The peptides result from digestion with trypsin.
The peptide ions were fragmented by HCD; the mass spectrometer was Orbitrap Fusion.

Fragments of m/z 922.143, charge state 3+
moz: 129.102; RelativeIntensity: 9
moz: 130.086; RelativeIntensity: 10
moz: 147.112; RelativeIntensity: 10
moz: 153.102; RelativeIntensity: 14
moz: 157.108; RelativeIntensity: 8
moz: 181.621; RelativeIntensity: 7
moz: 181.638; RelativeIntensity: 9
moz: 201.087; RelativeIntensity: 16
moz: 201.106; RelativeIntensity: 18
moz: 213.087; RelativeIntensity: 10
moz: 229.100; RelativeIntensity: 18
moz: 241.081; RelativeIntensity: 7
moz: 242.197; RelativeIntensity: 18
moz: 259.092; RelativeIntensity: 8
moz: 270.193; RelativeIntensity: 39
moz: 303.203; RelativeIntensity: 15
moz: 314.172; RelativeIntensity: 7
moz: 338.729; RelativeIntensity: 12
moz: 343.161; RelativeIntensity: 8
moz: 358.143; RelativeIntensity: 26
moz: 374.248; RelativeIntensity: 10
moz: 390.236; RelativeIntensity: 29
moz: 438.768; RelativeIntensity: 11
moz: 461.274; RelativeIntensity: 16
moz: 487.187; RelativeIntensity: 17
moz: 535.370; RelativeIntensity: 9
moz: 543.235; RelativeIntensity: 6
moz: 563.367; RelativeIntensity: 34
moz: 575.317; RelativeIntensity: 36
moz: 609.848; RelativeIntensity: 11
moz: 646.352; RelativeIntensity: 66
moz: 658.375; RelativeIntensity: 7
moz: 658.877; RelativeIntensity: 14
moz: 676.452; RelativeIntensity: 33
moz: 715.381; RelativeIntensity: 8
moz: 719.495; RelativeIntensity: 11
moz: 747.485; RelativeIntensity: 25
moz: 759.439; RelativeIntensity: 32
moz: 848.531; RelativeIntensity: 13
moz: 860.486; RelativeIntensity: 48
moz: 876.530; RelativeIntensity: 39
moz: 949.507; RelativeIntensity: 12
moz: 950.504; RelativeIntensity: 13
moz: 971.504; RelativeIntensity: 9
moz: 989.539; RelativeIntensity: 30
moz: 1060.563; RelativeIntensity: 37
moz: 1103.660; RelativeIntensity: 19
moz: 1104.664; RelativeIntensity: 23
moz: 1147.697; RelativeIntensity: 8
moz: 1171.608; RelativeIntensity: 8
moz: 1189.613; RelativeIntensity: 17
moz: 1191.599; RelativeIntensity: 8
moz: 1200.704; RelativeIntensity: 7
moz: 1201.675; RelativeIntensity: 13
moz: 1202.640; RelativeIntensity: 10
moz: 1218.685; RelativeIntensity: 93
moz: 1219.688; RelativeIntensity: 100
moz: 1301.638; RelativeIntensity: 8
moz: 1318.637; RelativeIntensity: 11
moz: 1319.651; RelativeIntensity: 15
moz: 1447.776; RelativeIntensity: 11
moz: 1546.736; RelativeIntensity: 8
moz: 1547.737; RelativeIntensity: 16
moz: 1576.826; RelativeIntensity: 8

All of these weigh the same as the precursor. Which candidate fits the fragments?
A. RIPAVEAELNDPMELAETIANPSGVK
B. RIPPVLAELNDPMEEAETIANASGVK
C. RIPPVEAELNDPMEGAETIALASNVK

Candidate B: RIPPVLAELNDPMEEAETIANASGVK. Matched b and y ions stand at 4 for A, 25 for B and 3 for C.

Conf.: confident
Matched peaks: 129.102 -> y1-H2O | 130.086 -> y1-NH3 | 147.112 -> y1 | 201.087 -> AE internal | 201.106 -> PM-CO internal | 213.087 -> DP internal | 229.100 -> PM internal | 241.081 -> EE-H2O internal | 242.197 -> a2 | 259.092 -> EE internal | 270.193 -> b2 | 303.203 -> y3 | 314.172 -> LAE internal | 338.729 -> b6 2+ | 343.161 -> LND internal | 358.143 -> PME internal | 374.248 -> b7 2+ | 390.236 -> y4 | 438.768 -> b8 2+ | 461.274 -> y5 | 487.187 -> PMEE internal | 535.370 -> a5 | 563.367 -> b5 | 575.317 -> y6 | 609.848 -> b11 2+ | 646.352 -> y7 | 658.375 -> b12 2+ | 676.452 -> b6 | 715.381 -> b13-NH3 2+ | 719.495 -> a7 | 747.485 -> b7 | 759.439 -> y8 | 860.486 -> y9 | 876.530 -> b8 | 989.539 -> y10 | 1060.563 -> y11 | 1103.660 -> b10 | 1104.664 -> b10 M+1 | 1171.608 -> y12-H2O | 1189.613 -> y12 | 1218.685 -> b11 | 1219.688 -> b11 M+1 | 1301.638 -> y13-NH3 | 1318.637 -> y13 | 1319.651 -> y13 M+1 | 1546.736 -> y15